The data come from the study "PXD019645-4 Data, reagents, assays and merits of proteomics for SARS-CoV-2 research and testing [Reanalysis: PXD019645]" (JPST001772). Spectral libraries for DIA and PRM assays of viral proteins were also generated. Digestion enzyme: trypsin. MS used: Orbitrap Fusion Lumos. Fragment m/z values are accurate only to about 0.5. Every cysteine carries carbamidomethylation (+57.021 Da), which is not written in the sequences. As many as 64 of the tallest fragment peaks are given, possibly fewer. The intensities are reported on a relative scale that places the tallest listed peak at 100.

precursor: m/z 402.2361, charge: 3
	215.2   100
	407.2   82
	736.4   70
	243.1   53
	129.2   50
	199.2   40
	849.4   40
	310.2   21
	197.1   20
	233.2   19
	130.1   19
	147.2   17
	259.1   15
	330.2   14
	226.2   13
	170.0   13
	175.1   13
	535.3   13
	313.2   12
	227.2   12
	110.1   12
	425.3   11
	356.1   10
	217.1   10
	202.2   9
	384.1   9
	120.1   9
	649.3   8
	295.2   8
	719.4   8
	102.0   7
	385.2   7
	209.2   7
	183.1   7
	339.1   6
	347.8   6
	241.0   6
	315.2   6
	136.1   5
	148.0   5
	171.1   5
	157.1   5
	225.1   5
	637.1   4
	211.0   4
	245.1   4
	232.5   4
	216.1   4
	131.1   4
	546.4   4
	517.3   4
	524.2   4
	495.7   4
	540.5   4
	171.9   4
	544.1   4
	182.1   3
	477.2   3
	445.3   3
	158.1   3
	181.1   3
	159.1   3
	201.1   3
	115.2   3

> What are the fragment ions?
y1 = 147.2; y2 = 310.2; y3 = 407.2; y4 = 535.3; y5 = 649.3; y5^3 = 217.1; y6 = 736.4; y7 = 849.4; y7^2 = 425.3; y9^2 = 546.4; b2 = 243.1; b3 = 356.1; y1-H2O = 129.2; y4-H2O = 517.3; a2 = 215.2; imm. Y = 136.1

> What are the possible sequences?
LEIISNKPYK
Match confidence: 99%

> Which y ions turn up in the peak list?
y1, y2, y3, y4, y5, y6, y7 and y9.

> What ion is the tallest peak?
m/z 215.2 is a2: the first 2 residues (LE), charge 1+, minus CO.